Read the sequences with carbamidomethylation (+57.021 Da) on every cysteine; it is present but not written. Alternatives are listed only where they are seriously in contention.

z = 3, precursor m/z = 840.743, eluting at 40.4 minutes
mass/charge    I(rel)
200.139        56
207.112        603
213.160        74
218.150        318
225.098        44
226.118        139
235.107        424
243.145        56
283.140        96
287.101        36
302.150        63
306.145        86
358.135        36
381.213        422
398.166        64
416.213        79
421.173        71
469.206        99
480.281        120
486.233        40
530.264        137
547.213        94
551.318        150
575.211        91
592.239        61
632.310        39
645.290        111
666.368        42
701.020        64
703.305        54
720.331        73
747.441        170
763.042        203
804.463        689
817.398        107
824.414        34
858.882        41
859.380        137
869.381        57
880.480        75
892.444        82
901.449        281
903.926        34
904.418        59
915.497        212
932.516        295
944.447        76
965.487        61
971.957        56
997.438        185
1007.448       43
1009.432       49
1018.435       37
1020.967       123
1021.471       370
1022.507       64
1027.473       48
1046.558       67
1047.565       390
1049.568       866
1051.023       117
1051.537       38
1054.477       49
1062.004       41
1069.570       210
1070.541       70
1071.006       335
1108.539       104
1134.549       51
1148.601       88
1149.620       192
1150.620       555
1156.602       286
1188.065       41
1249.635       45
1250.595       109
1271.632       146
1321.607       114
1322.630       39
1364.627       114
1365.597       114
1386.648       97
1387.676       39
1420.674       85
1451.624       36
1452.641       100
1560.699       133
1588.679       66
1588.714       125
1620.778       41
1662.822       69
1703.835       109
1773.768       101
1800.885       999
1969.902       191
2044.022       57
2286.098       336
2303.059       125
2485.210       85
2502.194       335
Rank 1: AYADGNKPGFIDDSHQGPVAVYAK [very high, 99%]
Elemental formula: C113H166N30O36
Calculated monoisotopic mass: 2519.2081 Da
Explained intensity: 55%
Protein match: lytic cellulose monooxygenase (C4-dehydrogenating) (SMACR_01808, A0A8S9A2X0)
Protein positions: 89-112
Species: Sordaria macrospora
Precursor neutral mass: 2519.207 Da
Fragment ions: 1800.885 is y17, 804.463 is y8, 207.112 is a2, 235.107 is b2, 381.213 is y3, 1021.471 is b10, 2286.098 is y22, 218.150 is y2, 932.516 is y9, 1156.602 is y11, 915.497 is y9-NH3, 1069.570 is y10, 1969.902 is b19, 747.441 is y7, 551.318 is y5, 1271.632 is y12, 1560.699 is a15, 1588.714 is b15, 2303.059 is b22, 1020.967 is b20^2, 480.281 is y4, 1364.627 is b13, 645.290 is int. PGFIDD, 1703.835 is y16, 817.398 is b8, 1773.768 is b17, 1386.648 is y13, 283.140 is int. QGP, 575.211 is b6-NH3, 306.145 is b3, 892.444 is y17-NH3^2, 720.331 is b7, 421.173 is b4, 302.150 is int. PGF, 592.239 is b6, 243.145 is int. NK, 200.139 is y2-H2O, 703.305 is b7-NH3, 1134.549 is b11, 225.098 is int. SH, 858.882 is b16^2, 1062.004 is b21-NH3^2, 1451.624 is b14, 358.135 is int. ADGN

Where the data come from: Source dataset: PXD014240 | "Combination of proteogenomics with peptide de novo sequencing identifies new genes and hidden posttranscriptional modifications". Taxon: Sordaria macrospora. The protease here was trypsin.